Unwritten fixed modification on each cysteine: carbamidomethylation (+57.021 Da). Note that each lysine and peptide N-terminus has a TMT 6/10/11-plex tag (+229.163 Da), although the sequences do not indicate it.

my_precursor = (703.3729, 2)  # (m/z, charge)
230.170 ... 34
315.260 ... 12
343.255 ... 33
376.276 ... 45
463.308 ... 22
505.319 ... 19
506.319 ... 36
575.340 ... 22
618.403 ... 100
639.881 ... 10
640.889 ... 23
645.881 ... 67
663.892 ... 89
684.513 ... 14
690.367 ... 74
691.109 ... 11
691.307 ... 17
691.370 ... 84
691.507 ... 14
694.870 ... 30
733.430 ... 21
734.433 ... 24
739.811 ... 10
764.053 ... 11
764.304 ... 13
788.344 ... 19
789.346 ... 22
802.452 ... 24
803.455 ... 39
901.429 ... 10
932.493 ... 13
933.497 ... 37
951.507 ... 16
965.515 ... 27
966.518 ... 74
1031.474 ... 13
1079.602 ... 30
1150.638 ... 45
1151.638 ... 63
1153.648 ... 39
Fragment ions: 376.276 (y1 +K); 505.319 (y2 +E); 618.403 (y3 +I); 733.430 (y4 +D); 343.255 (b1 +L); 506.319 (b2 +Y); 788.344 (b4 +S(+79.97)D); 901.429 (b5 +I); 802.452 (y5-98); 965.515 (y6-98); 575.340 (b3-98); 690.367 (b4-98); 803.455 (b5-98); 932.493 (b6-98); 315.260 (a1); 230.170 (whole tag)
Suggested sequence: LYS(+79.97)DIEK
Posterior probability: 99%
Molecular formula: C55[13C]8H103N10[15N]2O21P | Theoretical neutral mass: 1404.7307 Da | Precursor mass error: +0.4 ppm | Explained intensity: 40% | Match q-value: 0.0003 | Protein: LEM3/CDC50 family protein, putative (PF3D7_1029400, Q8IJB1) | Organism: Plasmodium falciparum | Measured neutral mass: 1404.731 Da | Residues the ladder does not order: none

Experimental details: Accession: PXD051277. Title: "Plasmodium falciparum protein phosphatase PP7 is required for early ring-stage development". The sample was sourced from Plasmodium falciparum 3D7. Conditions of this sample: strain: 3D7 DiCre PP7-HA:loxP; material: schizonts (saponin-lysed parasite pellet); medium: RPMI 1640 with Albumax II in human erythrocytes; extract: SMOAC phosphopeptide enrichment, basic reversed-phase fractionation; tmt channels: vehicle (DMSO) vs rapamycin-induced PP7 disruption, 5 each; fraction: fraction 4. Protein digestion was performed with trypsin. The fragmentation method was CID, and the measurements were made on Orbitrap Eclipse.